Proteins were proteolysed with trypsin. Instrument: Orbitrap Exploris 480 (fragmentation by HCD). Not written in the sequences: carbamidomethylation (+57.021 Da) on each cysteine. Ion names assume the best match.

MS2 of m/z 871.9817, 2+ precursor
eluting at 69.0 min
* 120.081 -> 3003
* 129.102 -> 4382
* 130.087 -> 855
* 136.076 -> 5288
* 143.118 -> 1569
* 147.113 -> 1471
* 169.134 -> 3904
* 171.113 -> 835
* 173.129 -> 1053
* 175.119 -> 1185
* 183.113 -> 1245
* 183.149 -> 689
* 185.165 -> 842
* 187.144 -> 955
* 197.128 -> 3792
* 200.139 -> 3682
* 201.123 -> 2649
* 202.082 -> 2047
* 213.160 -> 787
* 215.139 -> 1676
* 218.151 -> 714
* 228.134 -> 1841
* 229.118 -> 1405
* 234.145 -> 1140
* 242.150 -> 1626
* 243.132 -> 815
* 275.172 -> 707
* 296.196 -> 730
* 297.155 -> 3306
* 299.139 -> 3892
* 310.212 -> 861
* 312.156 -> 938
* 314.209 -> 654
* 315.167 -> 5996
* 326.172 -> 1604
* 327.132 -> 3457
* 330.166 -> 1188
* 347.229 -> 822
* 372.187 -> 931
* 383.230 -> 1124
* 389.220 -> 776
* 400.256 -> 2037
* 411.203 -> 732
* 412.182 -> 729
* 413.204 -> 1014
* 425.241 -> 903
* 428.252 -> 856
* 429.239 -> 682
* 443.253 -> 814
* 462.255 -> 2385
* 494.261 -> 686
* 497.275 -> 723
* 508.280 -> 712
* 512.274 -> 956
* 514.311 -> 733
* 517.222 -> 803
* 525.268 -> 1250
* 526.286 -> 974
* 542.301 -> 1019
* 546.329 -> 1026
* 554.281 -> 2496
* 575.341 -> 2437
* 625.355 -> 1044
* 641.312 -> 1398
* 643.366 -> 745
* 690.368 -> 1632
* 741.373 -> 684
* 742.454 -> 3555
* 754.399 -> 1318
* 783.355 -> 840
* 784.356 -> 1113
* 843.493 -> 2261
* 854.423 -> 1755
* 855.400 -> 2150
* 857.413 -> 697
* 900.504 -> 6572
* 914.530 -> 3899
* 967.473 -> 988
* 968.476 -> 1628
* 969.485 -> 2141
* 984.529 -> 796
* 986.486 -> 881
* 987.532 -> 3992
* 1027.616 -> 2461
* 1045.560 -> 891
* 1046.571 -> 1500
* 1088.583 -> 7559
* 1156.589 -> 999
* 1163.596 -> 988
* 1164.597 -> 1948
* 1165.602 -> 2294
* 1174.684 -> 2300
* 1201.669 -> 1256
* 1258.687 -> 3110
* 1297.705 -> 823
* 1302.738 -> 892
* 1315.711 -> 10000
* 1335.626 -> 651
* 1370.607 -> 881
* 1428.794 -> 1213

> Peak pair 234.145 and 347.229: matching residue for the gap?
It works out to 113.084, which fits leucine or isoleucine (L/I) (residue mass 113.084).

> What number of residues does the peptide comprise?
The peptide has 17 residues.

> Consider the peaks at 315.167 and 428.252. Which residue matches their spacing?
A residue mass of 113.084, that of leucine or isoleucine (L/I), matches the observed gap of 113.085.

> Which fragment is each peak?
147.11 (y1), 234.15 (y2), 347.23 (y3), 462.26 (y4), 575.34 (y5), 690.37 (y6), 900.50 (y8), 987.53 (y9), 1088.58 (y10), 1201.67 (y11), 1258.69 (y12), 1315.71 (y13), 1428.79 (y14), 201.12 (b2), 315.17 (b3), 428.25 (b4), 129.10 (y1-H2O), 130.09 (y1-NH3), 1297.71 (y13-H2O), 183.11 (b2-H2O), 297.16 (b3-H2O), 525.27 (b6-NH3), 173.13 (a2), 400.26 (a4), 228.13 (int(IGG)), 326.17 (int(PLD)), 372.19 (int(SNIG)), 413.20 (int(SPLD)), 554.28 (int(PLDID))

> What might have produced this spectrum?
ISNIGGITSPLDIDLSK (confidence 99%)

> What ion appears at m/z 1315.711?
mz=1315.711; ion=y13; description=the last 13 residues (GGITSPLDIDLSK), charge 1+